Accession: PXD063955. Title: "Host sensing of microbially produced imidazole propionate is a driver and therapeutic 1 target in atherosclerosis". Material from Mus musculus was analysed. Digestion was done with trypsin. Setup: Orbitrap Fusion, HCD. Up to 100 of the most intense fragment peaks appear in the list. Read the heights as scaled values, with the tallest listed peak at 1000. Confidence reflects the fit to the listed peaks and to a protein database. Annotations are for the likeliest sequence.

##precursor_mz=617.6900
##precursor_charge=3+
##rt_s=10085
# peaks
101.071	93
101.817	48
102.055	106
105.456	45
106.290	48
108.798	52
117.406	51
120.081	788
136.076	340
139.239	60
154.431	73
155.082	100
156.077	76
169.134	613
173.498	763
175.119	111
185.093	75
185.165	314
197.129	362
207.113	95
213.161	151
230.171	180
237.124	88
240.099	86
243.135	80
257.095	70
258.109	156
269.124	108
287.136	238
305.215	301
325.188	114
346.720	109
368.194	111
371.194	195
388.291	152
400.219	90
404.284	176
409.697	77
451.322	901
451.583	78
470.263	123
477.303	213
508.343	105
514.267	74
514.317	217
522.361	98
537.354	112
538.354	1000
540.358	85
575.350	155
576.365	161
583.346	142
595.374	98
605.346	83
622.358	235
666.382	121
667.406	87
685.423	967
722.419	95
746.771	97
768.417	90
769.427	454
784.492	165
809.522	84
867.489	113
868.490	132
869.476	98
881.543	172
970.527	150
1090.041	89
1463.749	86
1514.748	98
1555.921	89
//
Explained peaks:
451.322 y1
538.354 y2
685.423 y3
784.492 y4
881.543 y5
213.161 b2
470.263 b4
583.346 b5
869.476 b8
970.527 b9
667.406 y3-H2O
867.489 y13-H2O++
666.382 b6-H2O
185.165 a2
269.124 internal TGQ-H2O
287.136 internal TGQ
371.194 internal LEQ
400.219 internal QLTG
101.071 imm. Q
102.055 imm. E
120.081 imm. F
305.215 cleaved tag
Putative peptide: VLEQLTGQTPVFSK[TMTpro] - almost certain
PTMs: a TMTpro tag on K14
Theoretical neutral mass: 1850.0474 Da
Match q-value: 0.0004
Taxon: Mus musculus
Order not shown by the fragments: V1-L2, E3-Q4, T6-Q8